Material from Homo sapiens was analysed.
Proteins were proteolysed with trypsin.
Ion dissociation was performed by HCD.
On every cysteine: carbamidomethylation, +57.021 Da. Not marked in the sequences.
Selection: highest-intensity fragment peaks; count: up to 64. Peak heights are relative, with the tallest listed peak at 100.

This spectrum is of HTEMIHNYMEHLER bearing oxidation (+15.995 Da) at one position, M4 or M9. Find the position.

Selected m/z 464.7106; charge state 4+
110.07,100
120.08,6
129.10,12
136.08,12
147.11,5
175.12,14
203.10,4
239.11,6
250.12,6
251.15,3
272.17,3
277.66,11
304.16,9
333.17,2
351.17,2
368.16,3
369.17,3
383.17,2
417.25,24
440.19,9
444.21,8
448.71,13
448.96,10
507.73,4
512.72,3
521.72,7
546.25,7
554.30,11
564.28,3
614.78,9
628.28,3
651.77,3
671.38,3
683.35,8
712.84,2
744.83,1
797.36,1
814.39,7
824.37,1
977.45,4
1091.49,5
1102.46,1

The site of modification is M4; the peptide is HTEM(ox)IHNYMEHLER. b7 2+ at 440.19, b8 2+ at 521.72 and y9 2+ at 614.78 can be explained by M4 but not by M9.

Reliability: 99%
Peaks accounted for:
- immonium H, 110.07
- immonium Y, 136.08
- y1, 175.12
- b2, 239.11
- int IH, 251.15
- y4 2+, 277.66
- y2, 304.16
- y5-H2O 2+, 333.17
- b3, 368.16
- b6 2+, 383.17
- y3, 417.25
- b7 2+, 440.19
- precursor-CH4SO 4+, 448.71
- precursor-CH4SO 4+ 13C, 448.96
- b8-H2O 2+, 512.72
- b8 2+, 521.72
- y8 2+, 546.25
- y4, 554.30
- b5-CH4SO, 564.28
- y9 2+, 614.78
- b5, 628.28
- b10 2+, 651.77
- y5, 683.35
- y11-CH4SO 2+, 712.84
- y11 2+, 744.83
- y6-NH3, 797.36
- y6, 814.39
- y7, 977.45
- y8, 1091.49